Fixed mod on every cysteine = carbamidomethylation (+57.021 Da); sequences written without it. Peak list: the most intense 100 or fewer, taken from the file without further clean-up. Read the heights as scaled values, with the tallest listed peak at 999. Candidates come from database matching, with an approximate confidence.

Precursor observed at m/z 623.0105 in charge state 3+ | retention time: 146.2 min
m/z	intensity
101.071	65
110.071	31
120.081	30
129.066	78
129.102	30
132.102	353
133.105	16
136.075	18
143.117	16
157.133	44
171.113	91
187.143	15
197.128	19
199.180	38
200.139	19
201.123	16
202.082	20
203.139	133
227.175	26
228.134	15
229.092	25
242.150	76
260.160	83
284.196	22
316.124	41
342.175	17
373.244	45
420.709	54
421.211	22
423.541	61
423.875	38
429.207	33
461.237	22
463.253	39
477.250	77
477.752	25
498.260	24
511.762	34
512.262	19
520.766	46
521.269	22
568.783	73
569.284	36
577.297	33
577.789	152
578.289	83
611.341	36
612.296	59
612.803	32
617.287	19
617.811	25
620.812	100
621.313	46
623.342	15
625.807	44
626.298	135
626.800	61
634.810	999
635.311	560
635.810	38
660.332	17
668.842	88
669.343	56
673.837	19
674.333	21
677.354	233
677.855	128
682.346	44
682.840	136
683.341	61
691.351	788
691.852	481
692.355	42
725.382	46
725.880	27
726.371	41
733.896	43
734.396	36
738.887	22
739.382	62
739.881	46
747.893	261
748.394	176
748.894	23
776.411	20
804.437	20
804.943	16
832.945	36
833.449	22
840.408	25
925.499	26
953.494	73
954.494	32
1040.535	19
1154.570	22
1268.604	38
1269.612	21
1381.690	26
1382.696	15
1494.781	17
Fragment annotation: int GA-CO (101.071); imm. H (110.071); imm. F (120.081); int GA (129.066); y1 (132.102); y1 iso1 (133.105); int IG-CO (143.117); int IG (171.113); int LL-CO (199.180); int NI-CO (200.139); int IS (201.123); int SN (202.082); y2 (203.139); int LL (227.175); int NI (228.134); int NN (229.092); y3-H2O (242.150); y3 (260.160); int LIG (284.196); int SNN (316.124); int NNL (342.175); y4 (373.244); b7++ (420.709); b7++ iso1 (421.211); int NISN (429.207); b8++ (477.250); b8++ iso1 (477.752); b4 (498.260); b9-H2O++ (511.762); b9-H2O++ iso1 (512.262); b9++ (520.766); b9++ iso1 (521.269); b10-H2O++ (568.783); b10-H2O++ iso1 (569.284); b10++ (577.789); b10++ iso1 (578.289); b5 (611.341); b11-H2O++ (625.807); b11-NH3++ (626.298); b11-NH3++ iso1 (626.800); b11++ (634.810); b11++ iso1 (635.311); b11++ iso2 (635.810); b12-H2O++ (682.346); b12-NH3++ (682.840); b12-NH3++ iso1 (683.341); b12++ (691.351); b12++ iso1 (691.852); b12++ iso2 (692.355); b6 (726.371); b13-H2O++ (738.887); b13-NH3++ (739.382); b13-NH3++ iso1 (739.881); b13++ (747.893); b13++ iso1 (748.394); b13++ iso2 (748.894); b14++ (804.437); b14++ iso1 (804.943); b15++ (832.945); b15++ iso1 (833.449); b7 (840.408); a8 (925.499); b8 (953.494); b8 iso1 (954.494); b9 (1040.535); b10 (1154.570); b11 (1268.604); b11 iso1 (1269.612); b12 (1381.690); b12 iso1 (1382.696); b13 (1494.781)
Peptide candidates: {"FRGHLDNISNNLLIGAI": "firm, 99%"}
PTMs: none
Matched intensity: 83%
Bonds covered: 13 of 16
Organism: Homo sapiens
Residues the ladder does not order: F1-H4

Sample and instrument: Sample from Homo sapiens. Experimental condition: material: brain; extract: sarkosyl-insoluble fraction; method: label-free LC-MS/MS, Q Exactive Plus. The protein sample was treated with trypsin for digestion. The data were collected using HCD fragmentation.